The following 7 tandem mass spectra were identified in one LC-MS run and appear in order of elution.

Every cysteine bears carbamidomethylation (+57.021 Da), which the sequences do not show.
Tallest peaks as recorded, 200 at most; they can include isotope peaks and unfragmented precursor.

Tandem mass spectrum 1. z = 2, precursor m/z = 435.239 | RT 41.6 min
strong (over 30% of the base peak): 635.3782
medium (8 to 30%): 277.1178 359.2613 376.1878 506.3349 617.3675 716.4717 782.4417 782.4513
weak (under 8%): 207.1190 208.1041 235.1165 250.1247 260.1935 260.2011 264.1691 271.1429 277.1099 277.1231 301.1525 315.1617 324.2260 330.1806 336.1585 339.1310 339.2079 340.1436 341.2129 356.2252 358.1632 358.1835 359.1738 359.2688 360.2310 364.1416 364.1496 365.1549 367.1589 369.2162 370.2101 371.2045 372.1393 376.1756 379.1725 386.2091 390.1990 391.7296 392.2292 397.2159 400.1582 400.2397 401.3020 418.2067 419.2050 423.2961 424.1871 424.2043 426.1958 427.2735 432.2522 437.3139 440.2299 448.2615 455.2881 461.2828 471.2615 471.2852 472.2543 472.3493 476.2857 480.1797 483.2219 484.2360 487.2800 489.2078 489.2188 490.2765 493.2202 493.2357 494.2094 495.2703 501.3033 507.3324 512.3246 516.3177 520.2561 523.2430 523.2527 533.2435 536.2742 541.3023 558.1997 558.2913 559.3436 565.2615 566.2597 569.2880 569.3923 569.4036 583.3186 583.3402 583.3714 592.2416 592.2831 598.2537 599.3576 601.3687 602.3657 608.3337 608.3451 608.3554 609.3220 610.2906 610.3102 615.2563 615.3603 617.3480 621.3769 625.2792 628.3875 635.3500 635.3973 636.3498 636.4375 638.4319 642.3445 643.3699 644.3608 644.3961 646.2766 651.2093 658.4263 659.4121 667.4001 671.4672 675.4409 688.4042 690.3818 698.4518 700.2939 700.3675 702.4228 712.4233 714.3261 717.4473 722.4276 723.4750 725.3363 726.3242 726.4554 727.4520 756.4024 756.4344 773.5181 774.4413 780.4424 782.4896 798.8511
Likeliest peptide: SFEFVIK
Confidence: 95%
Chemical formula: C43H64N8O11
Protein: Large ribosomal subunit protein uL11 (rplK, A0A3M7L9A4)
Residues whose order the peaks leave open: I6-K7
Peak assignments:
* 635.3782 = y5
* 376.1878 = int EFV
* 506.3349 = y4
* 782.4417 = y6
* 617.3675 = y5-H2O
* 424.1871 = int FEF
* 364.1496 = b3
* 359.2688 = y3
* 336.1585 = a3
* 360.2310 = int FVI
* 592.2831 = b5-H2O
* 391.7296 = y6 2+
* 523.2527 = int FEFV
* 260.1935 = y2
* 610.2906 = b5
* 392.2292 = y6 2+ isotope

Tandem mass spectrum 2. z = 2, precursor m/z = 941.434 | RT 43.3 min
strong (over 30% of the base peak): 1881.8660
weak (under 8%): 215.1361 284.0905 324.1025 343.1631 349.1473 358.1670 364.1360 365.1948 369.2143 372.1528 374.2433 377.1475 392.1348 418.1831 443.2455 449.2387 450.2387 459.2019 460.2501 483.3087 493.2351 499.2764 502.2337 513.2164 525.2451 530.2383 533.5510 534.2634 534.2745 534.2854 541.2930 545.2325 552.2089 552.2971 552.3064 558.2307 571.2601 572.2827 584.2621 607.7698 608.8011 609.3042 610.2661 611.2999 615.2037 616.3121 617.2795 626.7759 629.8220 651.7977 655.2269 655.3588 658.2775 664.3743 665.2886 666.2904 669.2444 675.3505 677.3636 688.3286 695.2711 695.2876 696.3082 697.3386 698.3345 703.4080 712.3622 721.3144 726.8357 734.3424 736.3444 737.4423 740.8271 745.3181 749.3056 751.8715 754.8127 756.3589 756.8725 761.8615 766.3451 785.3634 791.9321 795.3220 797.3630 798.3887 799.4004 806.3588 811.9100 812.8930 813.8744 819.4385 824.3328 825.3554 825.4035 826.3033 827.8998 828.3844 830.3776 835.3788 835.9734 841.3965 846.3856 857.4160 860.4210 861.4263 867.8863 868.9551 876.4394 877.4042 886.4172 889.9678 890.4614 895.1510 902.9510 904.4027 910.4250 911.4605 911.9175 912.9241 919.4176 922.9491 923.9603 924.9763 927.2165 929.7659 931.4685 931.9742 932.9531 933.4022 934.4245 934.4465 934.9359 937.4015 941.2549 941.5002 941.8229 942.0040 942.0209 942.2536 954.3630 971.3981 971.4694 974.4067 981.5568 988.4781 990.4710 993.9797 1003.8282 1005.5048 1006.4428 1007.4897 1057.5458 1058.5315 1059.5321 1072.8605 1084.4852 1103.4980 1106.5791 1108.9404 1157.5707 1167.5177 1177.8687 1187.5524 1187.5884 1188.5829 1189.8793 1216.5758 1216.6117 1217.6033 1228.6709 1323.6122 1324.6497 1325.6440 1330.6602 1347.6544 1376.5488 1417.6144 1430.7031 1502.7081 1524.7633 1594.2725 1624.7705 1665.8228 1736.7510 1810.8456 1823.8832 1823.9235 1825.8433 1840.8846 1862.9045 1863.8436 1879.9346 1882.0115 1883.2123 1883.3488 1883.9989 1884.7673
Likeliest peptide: AGENWHEFITYCLNK
Confidence: 90%
Chemical formula: C85H120N22O25S
Protein: UDP-N-acetylenolpyruvoylglucosamine reductase (murB, A0A3M7LA59)
Residues whose order the peaks leave open: L13-K15
Peak assignments:
* 1881.8660 = precursor
* 1624.7705 = y12
* 824.3328 = b7
* 695.2876 = b6
* 798.3887 = y6
* 1084.4852 = b9
* 558.2307 = b5
* 534.2745 = y4
* 812.8930 = y12 2+
* 971.3981 = b8
* 1187.5884 = y9
* 1810.8456 = y14
* 530.2383 = a5
* 697.3386 = y5
* 372.1528 = b4
* 1058.5315 = y8
* 1188.5829 = y9 isotope
* 584.2621 = b10-H2O 2+
* 877.4042 = y13 2+
* 911.4605 = y7
* 374.2433 = y3
* 1059.5321 = y8 isotope
* 954.3630 = b8-NH3
* 1324.6497 = y10
* 1167.5177 = b10-H2O
* 754.8127 = b12 2+

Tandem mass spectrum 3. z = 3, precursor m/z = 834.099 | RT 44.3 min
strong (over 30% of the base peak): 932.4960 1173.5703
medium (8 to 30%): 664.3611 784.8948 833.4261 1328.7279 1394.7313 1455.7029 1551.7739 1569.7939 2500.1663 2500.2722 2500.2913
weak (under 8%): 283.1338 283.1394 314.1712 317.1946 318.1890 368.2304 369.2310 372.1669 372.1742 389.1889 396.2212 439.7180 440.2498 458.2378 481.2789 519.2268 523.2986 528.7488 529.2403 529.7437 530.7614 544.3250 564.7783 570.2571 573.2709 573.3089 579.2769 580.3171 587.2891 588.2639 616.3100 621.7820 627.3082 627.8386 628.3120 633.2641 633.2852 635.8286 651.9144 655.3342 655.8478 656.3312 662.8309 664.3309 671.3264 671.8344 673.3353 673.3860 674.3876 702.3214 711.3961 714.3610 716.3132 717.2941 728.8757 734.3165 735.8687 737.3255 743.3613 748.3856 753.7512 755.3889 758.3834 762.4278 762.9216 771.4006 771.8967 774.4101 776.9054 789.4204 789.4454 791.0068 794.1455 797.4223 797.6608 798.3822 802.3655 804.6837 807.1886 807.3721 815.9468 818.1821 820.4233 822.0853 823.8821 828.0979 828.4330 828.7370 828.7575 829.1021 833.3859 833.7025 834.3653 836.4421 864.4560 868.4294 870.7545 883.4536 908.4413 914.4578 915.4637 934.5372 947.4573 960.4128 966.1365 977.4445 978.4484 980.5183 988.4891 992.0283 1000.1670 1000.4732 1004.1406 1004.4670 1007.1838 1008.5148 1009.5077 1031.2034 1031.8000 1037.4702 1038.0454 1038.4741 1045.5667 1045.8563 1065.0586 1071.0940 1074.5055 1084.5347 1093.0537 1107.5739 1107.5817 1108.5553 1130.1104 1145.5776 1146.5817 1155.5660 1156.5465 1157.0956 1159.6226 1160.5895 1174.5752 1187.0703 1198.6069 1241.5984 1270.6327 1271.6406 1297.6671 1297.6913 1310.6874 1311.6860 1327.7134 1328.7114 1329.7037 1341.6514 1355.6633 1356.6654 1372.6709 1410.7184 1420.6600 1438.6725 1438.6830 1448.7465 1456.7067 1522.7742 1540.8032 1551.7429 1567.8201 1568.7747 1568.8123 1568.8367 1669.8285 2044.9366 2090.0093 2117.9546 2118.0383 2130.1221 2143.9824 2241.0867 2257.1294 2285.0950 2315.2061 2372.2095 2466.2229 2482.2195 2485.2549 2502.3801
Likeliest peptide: QGWFNTKDPVPANIPYQQVAAR
Confidence: 99%
Chemical formula: C114H170N32O32
Residues whose order the peaks leave open: K7-D8, P15-Q17, Q18-V19, A20-R22
Peak assignments:
* 932.4960 = y8
* 1173.5703 = b10
* 2500.2722 = precursor
* 664.3611 = y12 2+
* 1455.7029 = b13
* 1551.7739 = b14-NH3
* 784.8948 = b14 2+
* 1174.5752 = b10 isotope
* 396.2212 = int PANI
* 1155.5660 = b10-H2O
* 1156.5465 = b10-NH3
* 1145.5776 = a10
* 587.2891 = b10 2+
* 1146.5817 = a10 isotope
* 1310.6874 = y12-NH3
* 1311.6860 = y12-NH3 isotope
* 283.1394 = int PAN
* 1438.6725 = b13-NH3
* 523.2986 = y9 2+
* 977.4445 = b8
* 671.3264 = b12 2+
* 655.8478 = y12-NH3 2+
* 1328.7114 = y12 isotope
* 978.4484 = b8 isotope
* 828.0979 = precursor-H2O 3+
* 1270.6327 = b11
* 1159.6226 = y10
* 828.4330 = precursor-H2O 3+ isotope
* 1074.5055 = b9
* 1045.5667 = y9
* 627.3082 = b11-NH3 2+
* 1327.7134 = y12
* 762.4278 = y14 2+
* 1271.6406 = b11 isotope
* 529.2403 = b9-NH3 2+
* 1065.0586 = y19 2+
* 671.8344 = b12 2+ isotope
* 734.3165 = b6
* 1568.7747 = b14
* 544.3250 = y5
* 2372.2095 = y21
* 2315.2061 = y20
* 616.3100 = int PYQQV
* 519.2268 = b4
* 372.1669 = b3
* 717.2941 = b6-NH3
* 458.2378 = y8-NH3 2+
* 317.1946 = y3
* 1329.7037 = y12 2nd isotope
* 716.3132 = b6-H2O
* 529.7437 = b9-NH3 2+ isotope
* 633.2852 = b5
* 960.4128 = b8-NH3
* 1456.7067 = b13 isotope
* 580.3171 = y10 2+
* 662.8309 = b12-NH3 2+
* 440.2498 = int KDPV
* 528.7488 = b9-H2O 2+
* 1341.6514 = b12

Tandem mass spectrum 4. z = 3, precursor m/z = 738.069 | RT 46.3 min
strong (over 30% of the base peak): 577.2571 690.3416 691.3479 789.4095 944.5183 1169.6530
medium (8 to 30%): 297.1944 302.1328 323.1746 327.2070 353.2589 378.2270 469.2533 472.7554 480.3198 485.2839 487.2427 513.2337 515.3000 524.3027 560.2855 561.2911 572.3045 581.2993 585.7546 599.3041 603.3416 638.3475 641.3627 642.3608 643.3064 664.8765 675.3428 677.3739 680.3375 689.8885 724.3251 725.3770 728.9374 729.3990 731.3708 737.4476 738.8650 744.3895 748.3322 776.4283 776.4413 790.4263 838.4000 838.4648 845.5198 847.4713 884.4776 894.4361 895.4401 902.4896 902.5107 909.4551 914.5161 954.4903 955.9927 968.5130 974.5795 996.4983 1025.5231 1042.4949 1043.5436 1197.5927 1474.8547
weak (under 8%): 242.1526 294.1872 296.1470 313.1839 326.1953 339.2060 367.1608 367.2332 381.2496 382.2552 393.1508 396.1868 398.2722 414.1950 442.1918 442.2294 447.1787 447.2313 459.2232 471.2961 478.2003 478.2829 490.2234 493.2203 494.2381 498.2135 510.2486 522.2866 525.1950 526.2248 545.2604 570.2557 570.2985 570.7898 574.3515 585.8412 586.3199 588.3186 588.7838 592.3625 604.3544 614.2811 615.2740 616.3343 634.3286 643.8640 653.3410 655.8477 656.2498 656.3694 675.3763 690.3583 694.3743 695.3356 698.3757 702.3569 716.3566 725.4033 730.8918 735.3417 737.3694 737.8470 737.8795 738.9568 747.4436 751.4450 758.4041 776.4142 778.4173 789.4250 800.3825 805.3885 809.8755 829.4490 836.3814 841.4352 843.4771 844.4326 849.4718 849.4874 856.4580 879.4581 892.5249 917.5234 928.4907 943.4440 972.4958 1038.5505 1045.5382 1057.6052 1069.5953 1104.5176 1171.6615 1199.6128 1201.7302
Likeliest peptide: VAIGATAGTETAPGILVLSDNNK
Confidence: 90%
Chemical formula: C95H162N26O34
Residues whose order the peaks leave open: V1-G8, T9-T11, P13-G14, D20-K23
Peak assignments:
* 789.4095 = y7
* 690.3416 = y6
* 577.2571 = y5
* 1169.6530 = y11
* 902.4896 = y8
* 1025.5231 = b12-H2O
* 1043.5436 = b12
* 1197.5927 = b14
* 884.4776 = y8-H2O
* 641.3627 = b8
* 302.1328 = int ETA
* 955.9927 = y20-H2O 2+
* 954.4903 = b11-H2O
* 480.3198 = int PGILV
* 381.2496 = int PGIL
* 972.4958 = b11
* 490.2234 = y4
* 841.4352 = y17-H2O 2+

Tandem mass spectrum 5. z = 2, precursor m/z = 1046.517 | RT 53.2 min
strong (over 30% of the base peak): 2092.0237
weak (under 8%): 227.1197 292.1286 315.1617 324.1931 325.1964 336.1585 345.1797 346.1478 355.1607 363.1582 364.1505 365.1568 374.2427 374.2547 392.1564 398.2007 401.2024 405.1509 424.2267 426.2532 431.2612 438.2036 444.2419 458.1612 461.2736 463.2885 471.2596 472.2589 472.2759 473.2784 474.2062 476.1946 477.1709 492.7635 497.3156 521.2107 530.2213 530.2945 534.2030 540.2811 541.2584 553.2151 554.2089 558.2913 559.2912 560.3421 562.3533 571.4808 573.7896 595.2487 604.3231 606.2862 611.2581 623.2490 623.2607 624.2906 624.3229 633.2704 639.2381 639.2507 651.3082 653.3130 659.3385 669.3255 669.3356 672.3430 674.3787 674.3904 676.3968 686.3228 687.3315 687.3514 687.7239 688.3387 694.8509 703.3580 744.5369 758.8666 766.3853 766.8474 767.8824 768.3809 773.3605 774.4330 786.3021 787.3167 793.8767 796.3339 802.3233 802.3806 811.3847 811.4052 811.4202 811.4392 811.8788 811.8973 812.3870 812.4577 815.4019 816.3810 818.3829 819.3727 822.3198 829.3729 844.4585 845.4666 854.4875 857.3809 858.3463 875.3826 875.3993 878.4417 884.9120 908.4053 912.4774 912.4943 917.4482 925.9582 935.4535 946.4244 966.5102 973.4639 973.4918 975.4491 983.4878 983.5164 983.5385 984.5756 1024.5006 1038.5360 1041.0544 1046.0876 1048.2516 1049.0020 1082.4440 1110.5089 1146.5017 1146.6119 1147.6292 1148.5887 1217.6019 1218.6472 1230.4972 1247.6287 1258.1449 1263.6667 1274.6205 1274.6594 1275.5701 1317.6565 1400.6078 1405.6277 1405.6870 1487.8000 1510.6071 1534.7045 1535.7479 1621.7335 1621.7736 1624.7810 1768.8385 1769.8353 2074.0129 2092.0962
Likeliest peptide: [-17.0265]-QLVFSEMGAYATHNVSNIK
Confidence: 99%
Chemical formula: C93H142N24O29S
Protein: Uncharacterized protein (D1632_15940, A0A3M7LA08)
Residues whose order the peaks leave open: Q1-V3, N17-I18
Peak assignments:
* 2092.0237 = precursor
* 1274.6594 = y12
* 875.3993 = b8
* 461.2736 = y4
* 1769.8353 = y16 isotope
* 1405.6870 = y13
* 1768.8385 = y16
* 983.5164 = y9
* 471.2596 = b4
* 669.3255 = b6-H2O
* 540.2811 = b5-H2O
* 811.4392 = y7
* 946.4244 = b9
* 912.4943 = y8
* 816.3810 = b15 2+
* 674.3787 = y6
* 703.3580 = y13 2+
* 472.2589 = b4 isotope
* 687.3315 = b6
* 811.3847 = y15 2+
* 374.2427 = y3
* 560.3421 = y5
* 802.3806 = y15-H2O 2+
* 324.1931 = b3
* 688.3387 = b6 isotope
* 908.4053 = b17-NH3 2+
* 1146.6119 = y10
* 573.7896 = y10 2+
* 857.3809 = b8-H2O
* 292.1286 = int GAY
* 758.8666 = y14-H2O 2+
* 364.1505 = int FSE
* 766.8474 = b14 2+
* 818.3829 = b7
* 325.1964 = b3 isotope
* 973.4639 = b18 2+
* 925.9582 = y17-NH3 2+
* 768.3809 = y14 2+ isotope
* 530.2945 = a5
* 541.2584 = b5-NH3
* 1621.7736 = y15
* 558.2913 = b5
* 336.1585 = int YAT
* 444.2419 = y4-NH3
* 884.9120 = y16 2+
* 659.3385 = a6
* 1400.6078 = b13-H2O
* 767.8824 = y14 2+
* 966.5102 = y9-NH3

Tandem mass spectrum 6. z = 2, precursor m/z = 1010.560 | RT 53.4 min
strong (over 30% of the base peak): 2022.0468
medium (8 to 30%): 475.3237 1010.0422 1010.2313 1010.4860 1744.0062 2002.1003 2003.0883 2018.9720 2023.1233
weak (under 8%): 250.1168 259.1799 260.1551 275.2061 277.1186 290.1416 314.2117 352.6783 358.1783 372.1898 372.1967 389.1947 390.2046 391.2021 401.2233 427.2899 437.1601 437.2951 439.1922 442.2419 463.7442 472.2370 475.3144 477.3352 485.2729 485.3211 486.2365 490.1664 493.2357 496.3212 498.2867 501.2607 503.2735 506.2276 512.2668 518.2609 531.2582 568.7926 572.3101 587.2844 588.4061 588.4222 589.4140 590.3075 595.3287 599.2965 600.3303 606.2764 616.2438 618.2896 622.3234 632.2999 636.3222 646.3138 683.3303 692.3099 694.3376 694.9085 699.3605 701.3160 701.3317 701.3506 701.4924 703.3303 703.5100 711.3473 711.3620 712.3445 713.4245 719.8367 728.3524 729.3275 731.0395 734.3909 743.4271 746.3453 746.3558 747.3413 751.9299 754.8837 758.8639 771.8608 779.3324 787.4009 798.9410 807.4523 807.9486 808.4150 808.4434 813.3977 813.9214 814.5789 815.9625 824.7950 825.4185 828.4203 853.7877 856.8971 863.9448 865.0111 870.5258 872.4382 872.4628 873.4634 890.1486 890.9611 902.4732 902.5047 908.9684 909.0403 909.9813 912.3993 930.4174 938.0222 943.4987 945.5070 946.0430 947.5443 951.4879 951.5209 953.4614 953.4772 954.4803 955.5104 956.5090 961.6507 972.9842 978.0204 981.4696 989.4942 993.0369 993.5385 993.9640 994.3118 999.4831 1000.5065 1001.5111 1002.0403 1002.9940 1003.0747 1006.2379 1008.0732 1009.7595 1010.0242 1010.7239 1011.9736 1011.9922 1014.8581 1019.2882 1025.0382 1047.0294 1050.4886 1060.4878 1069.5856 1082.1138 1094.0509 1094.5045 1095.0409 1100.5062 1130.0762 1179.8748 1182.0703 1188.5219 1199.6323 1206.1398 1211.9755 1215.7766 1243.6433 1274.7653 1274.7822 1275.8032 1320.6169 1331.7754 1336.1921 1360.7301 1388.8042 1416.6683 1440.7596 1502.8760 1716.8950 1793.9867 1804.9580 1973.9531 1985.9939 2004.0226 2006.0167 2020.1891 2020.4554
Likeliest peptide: EFLQNNPSEFILLSIKK
Confidence: 99%
Chemical formula: C94H150N22O27
Residues whose order the peaks leave open: P7-S8, S14-I15
Peak assignments:
* 1744.0062 = y15
* 475.3237 = y4
* 1274.7653 = y11
* 1002.0403 = precursor-NH3 2+
* 701.4924 = y6
* 632.2999 = b5
* 1502.8760 = y13
* 746.3453 = b6
* 518.2609 = b4
* 390.2046 = b3
* 1388.8042 = y12
* 808.4434 = y14-NH3 2+ 2nd isotope
* 729.3275 = b6-NH3
* 372.1898 = b3-H2O
* 277.1186 = b2
* 815.9625 = y14 2+
* 694.9085 = y12 2+
* 743.4271 = y13-NH3 2+
* 961.6507 = y8
* 588.4061 = y5
* 1188.5219 = b10-H2O
* 814.5789 = y7
* 807.9486 = y14-NH3 2+ isotope
* 275.2061 = y2
* 807.4523 = y14-NH3 2+
* 751.9299 = y13 2+
* 946.0430 = y16 2+
* 930.4174 = b8
* 427.2899 = int ILLS

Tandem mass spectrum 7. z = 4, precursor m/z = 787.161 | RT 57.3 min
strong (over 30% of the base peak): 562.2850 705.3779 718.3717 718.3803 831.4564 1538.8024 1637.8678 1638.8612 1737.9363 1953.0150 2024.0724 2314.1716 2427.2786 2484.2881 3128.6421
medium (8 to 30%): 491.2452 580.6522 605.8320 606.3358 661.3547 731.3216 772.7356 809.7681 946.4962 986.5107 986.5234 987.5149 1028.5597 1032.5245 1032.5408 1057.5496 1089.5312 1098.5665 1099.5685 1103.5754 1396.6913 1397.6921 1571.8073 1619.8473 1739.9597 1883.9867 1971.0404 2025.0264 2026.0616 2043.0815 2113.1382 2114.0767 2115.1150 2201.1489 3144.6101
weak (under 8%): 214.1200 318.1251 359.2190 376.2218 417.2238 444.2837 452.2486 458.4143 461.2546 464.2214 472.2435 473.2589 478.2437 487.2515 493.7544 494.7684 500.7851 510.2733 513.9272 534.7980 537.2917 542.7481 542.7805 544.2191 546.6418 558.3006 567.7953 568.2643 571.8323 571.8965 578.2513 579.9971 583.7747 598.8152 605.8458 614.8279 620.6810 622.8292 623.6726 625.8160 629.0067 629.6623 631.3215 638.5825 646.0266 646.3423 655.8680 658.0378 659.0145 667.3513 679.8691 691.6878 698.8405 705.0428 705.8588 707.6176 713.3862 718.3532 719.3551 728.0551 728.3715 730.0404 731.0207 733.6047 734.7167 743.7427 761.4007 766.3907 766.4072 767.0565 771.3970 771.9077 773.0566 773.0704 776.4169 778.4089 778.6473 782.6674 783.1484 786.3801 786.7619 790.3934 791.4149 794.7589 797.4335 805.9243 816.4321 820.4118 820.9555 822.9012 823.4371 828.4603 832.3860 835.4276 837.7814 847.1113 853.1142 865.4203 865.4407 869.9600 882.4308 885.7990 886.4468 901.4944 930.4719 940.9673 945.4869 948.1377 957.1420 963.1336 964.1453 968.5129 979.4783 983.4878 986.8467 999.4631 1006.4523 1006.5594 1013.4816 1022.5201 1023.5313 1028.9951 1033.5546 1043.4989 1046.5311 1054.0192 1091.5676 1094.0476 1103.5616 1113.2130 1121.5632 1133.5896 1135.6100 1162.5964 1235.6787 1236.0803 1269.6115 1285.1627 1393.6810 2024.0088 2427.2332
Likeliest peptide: IKPSTVHSAFQIDNVVFSAASNLGVADQTK selected as M+1
Confidence: 90%
Chemical formula: C139H222N38O45
Residues whose order the peaks leave open: I1-A9, I12-N14, V16-F17, Q28-K30
Peak assignments:
* 718.3717 = y7
* 1953.0150 = b18-H2O
* 1538.8024 = b14
* 562.2850 = y5
* 1638.8612 = b15 isotope
* 2314.1716 = b22
* 2024.0724 = b19-H2O
* 1637.8678 = b15
* 2484.2881 = b24
* 2427.2786 = b23
* 705.3779 = b20 3+ isotope
* 831.4564 = y8
* 2025.0264 = b19-NH3
* 491.2452 = y4
* 1619.8473 = b15-H2O
* 1032.5245 = y10
* 1971.0404 = b18
* 2113.1382 = b20
* 1103.5754 = y11
* 1883.9867 = b17
* 661.3547 = y6
* 809.7681 = b23 3+
* 946.4962 = y9 isotope
* 473.2589 = y9 2+
* 534.7980 = b10 2+
* 1103.5616 = y21-H2O 2+
* 1091.5676 = b21-H2O 2+
* 705.0428 = b20 3+
* 945.4869 = y9
* 782.6674 = precursor-NH3 4+
* 417.2238 = b8-NH3 2+
* 761.4007 = b14-NH3 2+
* 461.2546 = b9 2+
* 598.8152 = b11 2+
* 376.2218 = y3
* 214.1200 = int NV
* 452.2486 = b9-H2O 2+
* 631.3215 = y13 2+
Likely also present: LAASEKSEVIISFPNSEGILEK/3 at m/z 787.75, with b5 472.2435, y9 986.5234, b10 1028.5597, y10 1133.5896

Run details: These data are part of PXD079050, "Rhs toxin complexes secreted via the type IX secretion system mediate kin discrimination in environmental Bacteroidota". The biological source of the sample is Chryseobacterium nematophagum. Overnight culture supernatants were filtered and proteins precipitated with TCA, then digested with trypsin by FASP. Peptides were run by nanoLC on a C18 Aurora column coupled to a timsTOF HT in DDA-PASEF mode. Experimental condition: material: culture supernatant (secreted proteins); genotype: wild type; time: overnight culture; extract: TCA precipitation. Protease used: trypsin. The experiment used timsTOF HT as its mass spectrometer.